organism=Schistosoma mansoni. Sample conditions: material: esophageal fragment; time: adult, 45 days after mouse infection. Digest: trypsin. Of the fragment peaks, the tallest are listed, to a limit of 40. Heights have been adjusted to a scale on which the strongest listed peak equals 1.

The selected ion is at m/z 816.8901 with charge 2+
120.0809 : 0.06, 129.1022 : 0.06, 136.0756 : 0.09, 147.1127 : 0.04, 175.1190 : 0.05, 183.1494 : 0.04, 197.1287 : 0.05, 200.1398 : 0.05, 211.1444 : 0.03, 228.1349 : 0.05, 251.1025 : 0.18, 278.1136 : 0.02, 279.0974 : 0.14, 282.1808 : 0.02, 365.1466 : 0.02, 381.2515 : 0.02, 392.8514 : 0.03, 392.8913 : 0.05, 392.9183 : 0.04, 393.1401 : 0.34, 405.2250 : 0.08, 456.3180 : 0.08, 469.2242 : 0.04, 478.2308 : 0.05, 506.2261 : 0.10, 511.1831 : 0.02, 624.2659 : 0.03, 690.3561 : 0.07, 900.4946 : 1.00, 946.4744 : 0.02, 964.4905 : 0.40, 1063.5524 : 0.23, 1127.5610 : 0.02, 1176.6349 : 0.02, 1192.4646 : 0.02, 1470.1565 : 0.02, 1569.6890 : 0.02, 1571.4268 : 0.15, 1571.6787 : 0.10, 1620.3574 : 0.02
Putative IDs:
1. DYNLYPIAVDFM(ox)R (prob. 0.99)
Chemical formula: C75H109N17O22S | Monoisotopic mass: 1631.7654 Da | Precursor mass error: +0.2 ppm | Explained intensity: 76% | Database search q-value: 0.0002 | Neutral mass: 1631.766 Da
What each peak is: 175.1190 is y1+ | 469.2242 is y3+ | 964.4905 is y8+ | 1127.5610 is y9+ | 279.0974 is b2+ | 393.1401 is b3+ | 506.2261 is b4+ | 405.2250 is y3-CH4SO+ | 690.3561 is y6-CH4SO+ | 900.4946 is y8-CH4SO+ | 946.4744 is y8-H2O+ | 1063.5524 is y9-CH4SO+ | 1176.6349 is y10-CH4SO+ | 251.1025 is a2+ | 365.1466 is a3+ | 478.2308 is a4+ | 282.1808 is internal PIA | 381.2515 is internal PIAV | 120.0809 is imm. F | 136.0756 is imm. Y